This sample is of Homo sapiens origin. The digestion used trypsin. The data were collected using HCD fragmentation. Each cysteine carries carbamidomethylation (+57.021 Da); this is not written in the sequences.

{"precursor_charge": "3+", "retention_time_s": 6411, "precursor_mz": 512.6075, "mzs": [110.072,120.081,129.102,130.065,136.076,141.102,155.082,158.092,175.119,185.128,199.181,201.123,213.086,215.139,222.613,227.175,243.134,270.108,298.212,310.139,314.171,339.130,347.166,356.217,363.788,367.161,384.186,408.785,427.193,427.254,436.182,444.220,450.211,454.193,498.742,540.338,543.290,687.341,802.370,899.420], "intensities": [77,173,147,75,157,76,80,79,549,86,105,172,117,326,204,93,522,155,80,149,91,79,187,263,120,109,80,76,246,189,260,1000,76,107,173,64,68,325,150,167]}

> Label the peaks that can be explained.
155.082	int(PG)
158.092	y1-NH3
175.119	y1
185.128	int(LA)
199.181	int(IL-CO)
213.086	int(PN[+0.9840])
215.139	a2
222.613	y4(2+)
227.175	int(IL)
243.134	b2
270.108	int(PN[+0.9840]G)
298.212	int(ILA)
310.139	int(PPN[+0.9840])
347.166	y3
356.217	b3
367.161	int(PPN[+0.9840]G)
427.193	y4-NH3
427.254	int(EILA)
444.220	y4
450.211	y9(2+)
454.193	int(PPN[+0.9840]GS)
498.742	y10(2+)
540.338	b5
543.290	y5
687.341	y7
802.370	y8
899.420	y9

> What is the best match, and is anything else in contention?
1) IEILAPPN[+0.9840]GSVPGDR, confident, 99%

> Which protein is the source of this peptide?
Aminoacyl tRNA synthase complex-interacting multifunctional protein 1 (AIMP1, Q12904), residues 236 to 250.

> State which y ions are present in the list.
y1, y3, y4, y5, y7, y8, y9 and y10.

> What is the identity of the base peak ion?
m/z 444.220 is assigned as y4, that is, the last 4 residues (PGDR), charge 1+.